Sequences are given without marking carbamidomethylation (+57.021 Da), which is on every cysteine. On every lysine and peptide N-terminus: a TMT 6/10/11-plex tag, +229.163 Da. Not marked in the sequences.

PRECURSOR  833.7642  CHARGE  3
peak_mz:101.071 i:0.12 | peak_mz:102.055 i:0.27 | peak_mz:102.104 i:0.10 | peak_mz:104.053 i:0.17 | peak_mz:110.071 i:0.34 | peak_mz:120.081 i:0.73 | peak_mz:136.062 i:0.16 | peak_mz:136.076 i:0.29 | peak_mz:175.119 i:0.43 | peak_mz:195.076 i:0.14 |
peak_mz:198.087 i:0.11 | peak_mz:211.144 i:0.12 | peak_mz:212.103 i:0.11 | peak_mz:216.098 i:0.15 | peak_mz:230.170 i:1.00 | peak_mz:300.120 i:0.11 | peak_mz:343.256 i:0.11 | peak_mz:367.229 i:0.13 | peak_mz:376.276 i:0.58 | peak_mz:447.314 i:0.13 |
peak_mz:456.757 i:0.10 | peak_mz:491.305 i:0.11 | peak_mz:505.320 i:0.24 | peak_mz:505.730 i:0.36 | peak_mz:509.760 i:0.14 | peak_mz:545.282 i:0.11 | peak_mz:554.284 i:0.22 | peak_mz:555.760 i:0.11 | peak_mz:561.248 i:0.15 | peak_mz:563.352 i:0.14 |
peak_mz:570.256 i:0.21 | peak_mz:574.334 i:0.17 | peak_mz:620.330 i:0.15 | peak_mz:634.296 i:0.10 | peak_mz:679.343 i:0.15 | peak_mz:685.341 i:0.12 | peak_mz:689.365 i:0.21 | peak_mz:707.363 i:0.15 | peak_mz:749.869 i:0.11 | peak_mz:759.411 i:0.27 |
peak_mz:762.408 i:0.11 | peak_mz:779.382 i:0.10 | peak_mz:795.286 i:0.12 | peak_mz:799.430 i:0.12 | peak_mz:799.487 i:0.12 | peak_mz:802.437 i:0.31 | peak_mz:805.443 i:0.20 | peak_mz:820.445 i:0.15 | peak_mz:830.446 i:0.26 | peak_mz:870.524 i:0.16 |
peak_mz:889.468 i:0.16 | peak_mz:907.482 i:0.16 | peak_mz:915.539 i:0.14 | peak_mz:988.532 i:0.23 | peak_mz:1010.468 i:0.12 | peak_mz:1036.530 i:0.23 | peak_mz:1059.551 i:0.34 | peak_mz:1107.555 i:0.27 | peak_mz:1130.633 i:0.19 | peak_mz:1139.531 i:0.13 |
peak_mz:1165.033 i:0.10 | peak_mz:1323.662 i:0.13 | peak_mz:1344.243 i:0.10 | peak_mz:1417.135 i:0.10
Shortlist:
  NFESLSEAFSVASAAAALSQNR (prob. 0.99)
Monoisotopic mass: 2498.2604 Da
Precursor mass error: +4.1 ppm
Bond coverage: 11 of 21
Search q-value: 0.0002
Protein: Dolichyl-diphosphooligosaccharide--protein glycosyltransferase subunit 2 (Rpn2, P25235)
Observed mass: 2498.271 Da
Stretches of unproven order: N1-E3, F9-V11, S13-A14, A16-N21
Marked peaks:
mz,ion
175.12,y1
759.41,y7
830.45,y8
988.53,y10
1059.55,y11
620.33,b3
707.36,b4
820.45,b5
907.48,b6
1036.53,b7
1107.56,b8
802.44,b5-H2O
889.47,b6-H2O
1323.66,b10-H2O
101.07,imm. Q
102.06,imm. E
120.08,imm. F
230.17,intact tag

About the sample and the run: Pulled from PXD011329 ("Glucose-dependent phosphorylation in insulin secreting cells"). The sample under study is from Rattus norvegicus. Experimental condition: strain: INS-1E; material: cell lysate; medium: Krebs-Ringer bicarbonate HEPES buffer; extract: TiO2 phosphopeptide-enriched; multiplexed conditions: high glucose 16.7 mM and low glucose 2.5 mM at 5, 30 and 60 min. Proteolysis: trypsin. Recorded on LTQ Orbitrap Elite.